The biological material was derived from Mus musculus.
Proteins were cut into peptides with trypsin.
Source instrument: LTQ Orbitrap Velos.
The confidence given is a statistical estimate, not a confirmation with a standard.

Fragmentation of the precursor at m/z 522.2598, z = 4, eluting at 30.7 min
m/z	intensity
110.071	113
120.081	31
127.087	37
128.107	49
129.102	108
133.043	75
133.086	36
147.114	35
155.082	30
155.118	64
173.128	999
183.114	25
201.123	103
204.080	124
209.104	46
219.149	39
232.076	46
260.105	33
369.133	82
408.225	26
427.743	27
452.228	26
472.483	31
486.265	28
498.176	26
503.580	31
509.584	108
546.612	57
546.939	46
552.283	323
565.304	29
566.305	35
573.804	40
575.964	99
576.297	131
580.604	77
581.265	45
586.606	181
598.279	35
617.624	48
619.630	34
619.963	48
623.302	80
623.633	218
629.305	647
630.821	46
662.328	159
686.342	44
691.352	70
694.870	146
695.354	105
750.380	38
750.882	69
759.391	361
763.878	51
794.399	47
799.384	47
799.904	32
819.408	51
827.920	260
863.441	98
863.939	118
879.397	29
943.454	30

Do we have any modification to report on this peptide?
Yes. To report: carbamidomethylation on C3 and carbamidomethylation on C14.

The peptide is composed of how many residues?
It contains 17 residues.

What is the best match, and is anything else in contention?
TVC[+57.0215]AHEELLRADLC[+57.0215]RDK
Confidence: 99%

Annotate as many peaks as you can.
Imm-H (110.071) | y1-H2O (129.102) | Imm-C(cam) (133.043) | y1 (147.114) | a2 (173.128) | b2-H2O (183.114) | b2 (201.123) | int(C[+57.0215]A-CO) (204.080) | int(AH) (209.104) | int(C[+57.0215]A) (232.076) | int(VC[+57.0215]) (260.105) | int(C[+57.0215]AH) (369.133) | int(C[+57.0215]AHE) (498.176) | y13+++ (552.283) | y9++ (573.804) | y14+++ (575.964) | y14+++ isotope (576.297) | y15+++ (629.305) | y16+++ (662.328) | y5 (691.352) | y11++ (694.870) | y12-H2O++ (750.380) | y12-NH3++ (750.882) | y12++ (759.391) | y13-NH3++ (819.408) | y13++ (827.920) | y14++ (863.441) | y14++ isotope (863.939) | y15++ (943.454)